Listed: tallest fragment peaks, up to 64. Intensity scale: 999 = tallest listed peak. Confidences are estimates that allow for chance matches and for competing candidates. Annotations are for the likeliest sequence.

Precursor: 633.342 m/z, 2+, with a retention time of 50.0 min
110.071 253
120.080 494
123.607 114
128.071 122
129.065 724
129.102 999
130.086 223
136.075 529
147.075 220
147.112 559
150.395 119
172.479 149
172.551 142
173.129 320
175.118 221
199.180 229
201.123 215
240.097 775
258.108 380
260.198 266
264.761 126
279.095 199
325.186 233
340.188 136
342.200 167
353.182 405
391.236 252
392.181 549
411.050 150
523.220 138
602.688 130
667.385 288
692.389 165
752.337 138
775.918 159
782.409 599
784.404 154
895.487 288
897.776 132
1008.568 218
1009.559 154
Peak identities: {"y(1)": 147.112, "y(2)": 260.198, "y(3)": 391.236, "y(5)": 667.385, "y(6)": 782.409, "y(7)": 895.487, "y(8)": 1008.568, "b(2)": 258.108, "y(1)-H2O": 129.102, "y(1)-NH3": 130.086, "b(2)-H2O": 240.097, "b(3)-H2O": 353.182, "internal DY": 279.095, "internal LID": 342.200, "internal IDY": 392.181, "internal DYLM": 523.220, "immonium Y": 136.075}
Best match: EQLIDYLMLK
Match confidence: 0.99
Other possibilities: none found
PTMs: none
Chemical formula: C58H96N12O17S
Cleavages seen: 7 of 9
Observed mass: 1264.669 Da

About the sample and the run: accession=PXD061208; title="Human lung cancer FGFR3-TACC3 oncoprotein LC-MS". Source organism: Homo sapiens. Conditions of this sample: strain: A549; material: cell lysate immunoprecipitate; genotype: FGFR3 overexpression; extract: anti-FLAG immunoprecipitation. Enzymatic digestion was performed using trypsin. Instrument and fragmentation method: Orbitrap Exploris 480, HCD.